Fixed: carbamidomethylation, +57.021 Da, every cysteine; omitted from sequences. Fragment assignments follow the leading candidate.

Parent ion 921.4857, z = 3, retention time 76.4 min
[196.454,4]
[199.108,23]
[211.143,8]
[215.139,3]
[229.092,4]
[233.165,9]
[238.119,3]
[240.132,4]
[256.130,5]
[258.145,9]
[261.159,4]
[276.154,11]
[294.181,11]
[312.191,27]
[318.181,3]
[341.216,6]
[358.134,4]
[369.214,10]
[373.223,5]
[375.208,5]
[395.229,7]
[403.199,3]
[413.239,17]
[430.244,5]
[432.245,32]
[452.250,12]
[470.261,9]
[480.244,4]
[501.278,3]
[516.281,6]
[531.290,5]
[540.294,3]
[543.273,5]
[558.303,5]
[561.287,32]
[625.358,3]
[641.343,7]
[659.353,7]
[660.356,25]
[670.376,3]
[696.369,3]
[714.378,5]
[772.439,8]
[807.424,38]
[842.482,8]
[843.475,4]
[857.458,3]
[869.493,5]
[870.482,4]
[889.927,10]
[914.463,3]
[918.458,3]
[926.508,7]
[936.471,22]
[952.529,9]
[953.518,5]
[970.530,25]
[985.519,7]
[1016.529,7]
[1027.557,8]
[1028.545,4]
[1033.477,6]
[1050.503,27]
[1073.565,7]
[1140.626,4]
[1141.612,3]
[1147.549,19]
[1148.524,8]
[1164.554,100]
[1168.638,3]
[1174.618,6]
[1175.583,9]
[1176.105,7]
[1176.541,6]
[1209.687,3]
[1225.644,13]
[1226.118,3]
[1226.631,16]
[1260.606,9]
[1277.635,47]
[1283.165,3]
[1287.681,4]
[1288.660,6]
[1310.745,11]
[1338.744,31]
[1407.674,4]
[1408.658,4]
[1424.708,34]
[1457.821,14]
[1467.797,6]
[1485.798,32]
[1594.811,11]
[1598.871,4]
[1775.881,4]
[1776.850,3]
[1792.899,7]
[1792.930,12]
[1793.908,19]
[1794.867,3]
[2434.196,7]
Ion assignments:
276.154 y2
432.245 y4
561.287 y5
660.356 y6
807.424 y7
936.471 y8
1050.503 y9
1164.554 y10
1277.635 y11
1424.708 y12
1594.811 y14
1792.899 y16
1226.118 y22²⁺
199.108 b2
312.191 b3
413.239 b4
470.261 b5
714.378 b7
842.482 b8
970.530 b9
1168.638 b11
1225.644 b12
1338.744 b13
1485.798 b14
1598.871 b15
258.145 y2-H2O
543.273 y5-H2O
918.458 y8-H2O
1033.477 y9-NH3
1260.606 y11-NH3
1407.674 y12-NH3
1775.881 y16-NH3
1016.529 y18-NH3²⁺
2434.196 y22-NH3
294.181 b3-H2O
395.229 b4-H2O
452.250 b5-H2O
696.369 b7-H2O
952.529 b9-H2O
953.518 b9-NH3
1467.797 b14-H2O
1310.745 a13
1457.821 a14
211.143 int PI
215.139 int IT
229.092 int NN
233.165 int LF-CO
238.119 int TGP-H2O
256.130 int TGP
261.159 int LF
318.181 int GLF
358.134 int NNE
369.214 int PITG
373.223 int PFK
403.199 int TGPF
430.244 int GPFK
501.278 int PFKQ
516.281 int PTGLF
Top candidate: TPITGPFKQPTGLFINNEFVEGVEK, 0.99
Modified residues: none; Calculated mass: 2761.4327 Da; Mass error: +0.9 ppm; Matched intensity: 75%; Backbone bonds with an ion: 19 of 24; Protein match: Aldehyde dehydrogenase (SMACR_08869, A0A8S8ZEQ2); Species: Sordaria macrospora; Order not fixed by the main ion series: T1-P2, P6-F7, P10-T11, G22-V23, E24-K25

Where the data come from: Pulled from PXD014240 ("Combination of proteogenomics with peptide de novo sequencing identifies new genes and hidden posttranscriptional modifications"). Species: Sordaria macrospora. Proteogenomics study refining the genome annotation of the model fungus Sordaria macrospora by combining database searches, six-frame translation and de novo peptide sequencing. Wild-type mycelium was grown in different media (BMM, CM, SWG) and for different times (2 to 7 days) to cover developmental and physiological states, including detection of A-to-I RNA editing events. Recorded for this sample: strain: R19027 (wild type); genotype: wild type; genome: PRJNA391581; material: mycelium; time: 7 days; medium: BMM liquid medium; method: trypsin digestion, pH 8. The protease here was trypsin.